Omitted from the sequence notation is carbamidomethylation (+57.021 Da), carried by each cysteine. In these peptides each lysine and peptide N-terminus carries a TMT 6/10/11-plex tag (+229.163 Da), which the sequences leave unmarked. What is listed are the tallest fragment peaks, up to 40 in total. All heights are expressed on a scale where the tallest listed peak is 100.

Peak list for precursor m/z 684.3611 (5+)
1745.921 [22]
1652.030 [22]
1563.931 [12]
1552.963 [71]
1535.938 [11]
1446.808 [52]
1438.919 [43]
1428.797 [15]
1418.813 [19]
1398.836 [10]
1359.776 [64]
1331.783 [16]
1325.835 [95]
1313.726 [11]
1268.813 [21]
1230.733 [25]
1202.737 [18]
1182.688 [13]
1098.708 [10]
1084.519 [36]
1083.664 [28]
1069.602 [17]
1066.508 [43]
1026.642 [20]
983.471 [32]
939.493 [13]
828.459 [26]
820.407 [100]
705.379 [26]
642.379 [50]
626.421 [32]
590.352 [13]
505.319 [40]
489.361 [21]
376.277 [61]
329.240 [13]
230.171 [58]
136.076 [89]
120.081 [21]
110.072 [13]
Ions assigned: 376.277 [y1 +K] | 505.319 [y2 +E] | 642.379 [y3 +H] | 828.459 [y4 +W] | 1069.602 [y6 +LQ] | 1182.688 [y7 +L] | 1313.726 [y8 +M] | 1026.642 [b4] | 1083.664 [b5 +G] | 1230.733 [b6 +F] | 1359.776 [b7 +E] | 1446.808 [b8 +S] | 1745.921 [b11 +PSD] | 939.493 [y5-NH3] | 1428.797 [b8-H2O] | 1202.737 [a6] | 1331.783 [a7] | 1418.813 [a8] | 110.072 [immonium H] | 120.081 [immonium F] | 136.076 [immonium Y] | 230.171 [cleaved tag]
Peptide: YIYKGFESPSDNSSAMLLQWHEK
ID confidence: 99%
Could also be: -
Error: +0.2 ppm; Cleavages seen: 13 of 22; Source protein: Actin-related protein 2/3 complex subunit 5 (ARPC5, O15511); Location: 109-131; Taxon: Homo sapiens; Neutral mass: 3416.769 Da

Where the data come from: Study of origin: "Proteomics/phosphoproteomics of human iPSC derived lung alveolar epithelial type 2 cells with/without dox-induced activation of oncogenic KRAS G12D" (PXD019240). The specimen is from Homo sapiens. The proteins had been digested by trypsin. Data acquired on Q Exactive HF-X. Note that fragments of known charge are reported as if singly charged.